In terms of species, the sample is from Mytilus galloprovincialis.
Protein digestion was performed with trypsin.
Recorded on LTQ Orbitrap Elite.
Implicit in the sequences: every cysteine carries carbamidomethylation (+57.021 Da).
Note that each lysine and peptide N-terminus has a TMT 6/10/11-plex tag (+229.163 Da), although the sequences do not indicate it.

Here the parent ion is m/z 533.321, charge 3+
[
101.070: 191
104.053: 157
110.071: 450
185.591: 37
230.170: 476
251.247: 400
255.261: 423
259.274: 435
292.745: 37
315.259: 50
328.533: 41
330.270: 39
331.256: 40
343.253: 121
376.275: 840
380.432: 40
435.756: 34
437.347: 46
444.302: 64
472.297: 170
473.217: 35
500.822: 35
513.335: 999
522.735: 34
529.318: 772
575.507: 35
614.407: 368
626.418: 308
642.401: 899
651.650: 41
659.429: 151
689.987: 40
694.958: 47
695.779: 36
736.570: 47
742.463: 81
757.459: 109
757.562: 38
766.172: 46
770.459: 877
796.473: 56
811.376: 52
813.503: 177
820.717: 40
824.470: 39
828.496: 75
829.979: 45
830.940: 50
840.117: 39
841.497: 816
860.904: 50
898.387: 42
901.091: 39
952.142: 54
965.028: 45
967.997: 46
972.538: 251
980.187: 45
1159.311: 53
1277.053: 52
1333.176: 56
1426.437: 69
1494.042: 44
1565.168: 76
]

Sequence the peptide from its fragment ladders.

Precursor neutral mass is 1596.941 Da (m/z 533.321, charge state 3+).

The y series goes from the C-terminus, and its starting value is water plus a proton (19.018):
y1 376.275: +357.257 = K(+229.16)
y2 513.335: +137.060 = H
y3 626.418: +113.083 = L/I
y4 757.459: +131.041 = M
y5 828.496: +71.037 = A
Delta mass, final y ion to intact peptide (MH+): 769.45 = an open gap

b series | from N-terminus | start H+ (1.007):
b1 343.253: +342.246 = L/I with the terminal +229.16
b2 472.297: +129.044 = E
b3 529.318: +57.021 = G
b4 642.401: +113.083 = L/I
b5 770.459: +128.058 = Q
b6 841.497: +71.038 = A
b7 972.538: +131.041 = M
Final b -> MH+ less water: 607.40 = an open gap

The peptide LEGLQAMLHK is the match, with a theoretical mass of 1596.943 Da. The masses do not tell L from I, so that choice is not read from the ladders.

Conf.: very high, 99%
Assignments: imm Q (101.070), imm M (104.053), imm H (110.071), intact tag (230.170), a_1 (315.259), b_1 (343.253), y_1 (376.275), a_2 (444.302), b_2 (472.297), y_2 (513.335), b_3 (529.318), a_4 (614.407), y_3 (626.418), b_4 (642.401), a_5 (742.463), y_4 (757.459), b_5 (770.459), a_6 (813.503), b_6-17 (824.470), y_5 (828.496), b_6 (841.497), b_7 (972.538)